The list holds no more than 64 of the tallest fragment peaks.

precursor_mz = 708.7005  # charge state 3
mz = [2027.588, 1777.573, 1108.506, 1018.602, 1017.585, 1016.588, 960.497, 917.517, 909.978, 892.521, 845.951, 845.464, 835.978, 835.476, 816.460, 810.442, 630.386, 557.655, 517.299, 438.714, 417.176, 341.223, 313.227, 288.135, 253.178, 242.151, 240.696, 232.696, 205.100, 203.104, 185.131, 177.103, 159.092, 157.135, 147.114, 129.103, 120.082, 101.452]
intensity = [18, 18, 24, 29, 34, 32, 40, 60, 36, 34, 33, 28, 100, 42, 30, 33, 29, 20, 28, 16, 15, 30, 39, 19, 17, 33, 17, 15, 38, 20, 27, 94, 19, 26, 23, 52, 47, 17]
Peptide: GFTEADMEKVVTWIDAAIK (very high, 99%)
Mods: none
Elemental formula: C96H150N22O30S
Calculated monoisotopic mass: 2123.0609 Da
Intensity explained: 60%
From protein: Serine hydroxymethyltransferase (glyA, A0A4P6HII6)
Assignments: imm(F) at 120.082, y(1)-H2O at 129.103, y(1) at 147.114, int AI-CO at 157.135, imm(W) at 159.092, a(2) at 177.103, int AI at 185.131, b(2) at 205.100, b(3)-H2O at 288.135, y(3)-H2O at 313.227, b(4)-H2O at 417.176, y(5) at 517.299, y(6) at 630.386, y(7) at 816.460, y(15)++ at 845.464, y(16)++ at 909.978, y(8) at 917.517, y(17)++ at 960.497, y(9) at 1016.588, y(9) iso1 at 1017.585, b(10) at 1108.506

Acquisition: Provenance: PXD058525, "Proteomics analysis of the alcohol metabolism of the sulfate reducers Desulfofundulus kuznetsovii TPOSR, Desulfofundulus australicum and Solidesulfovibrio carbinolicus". Experimental condition: material: cells; genotype: wild type; treatment: electron donor: ethanol; dose: 20 mM; medium: sulfate basal medium with cobalt and vitamin B12; time: mid-exponential phase. The enzyme used for digestion was trypsin. Instrument used: Orbitrap Exploris 480. Fragmentation used: HCD.